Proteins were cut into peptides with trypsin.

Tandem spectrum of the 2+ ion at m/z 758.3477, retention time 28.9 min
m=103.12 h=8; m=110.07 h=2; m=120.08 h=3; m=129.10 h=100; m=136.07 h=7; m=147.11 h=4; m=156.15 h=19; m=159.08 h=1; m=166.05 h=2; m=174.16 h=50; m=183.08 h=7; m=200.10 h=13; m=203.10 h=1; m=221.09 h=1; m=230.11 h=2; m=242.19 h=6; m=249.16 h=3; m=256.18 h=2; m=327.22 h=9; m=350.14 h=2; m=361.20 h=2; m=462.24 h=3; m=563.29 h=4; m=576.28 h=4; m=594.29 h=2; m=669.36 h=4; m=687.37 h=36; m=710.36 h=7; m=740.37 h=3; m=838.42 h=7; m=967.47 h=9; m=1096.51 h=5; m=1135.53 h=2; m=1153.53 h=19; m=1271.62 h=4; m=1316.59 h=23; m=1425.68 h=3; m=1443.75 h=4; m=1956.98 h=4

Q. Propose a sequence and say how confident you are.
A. AQYGEEQFTTWR (confidence 0.99)

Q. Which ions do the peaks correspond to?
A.
ion	m/z
y2+	361.20
y3+	462.24
y4+	563.29
y5+	710.36
y6+	838.42
y7+	967.47
y8+	1096.51
y9+	1153.53
y10+	1316.59
b2+	200.10
y9-H2O+	1135.53
internal YGE	350.14
F immonium	120.08
Y immonium	136.07

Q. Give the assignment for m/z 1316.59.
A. m/z 1316.59 represents y10+, namely the last 10 residues (YGEEQFTTWR), charge 1+.

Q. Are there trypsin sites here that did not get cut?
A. No missed sites.

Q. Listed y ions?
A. y2, y3, y4, y5, y6, y7, y8, y9 and y10.

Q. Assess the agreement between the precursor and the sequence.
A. The error is +1.2 ppm, given a calculated m/z of 758.3468.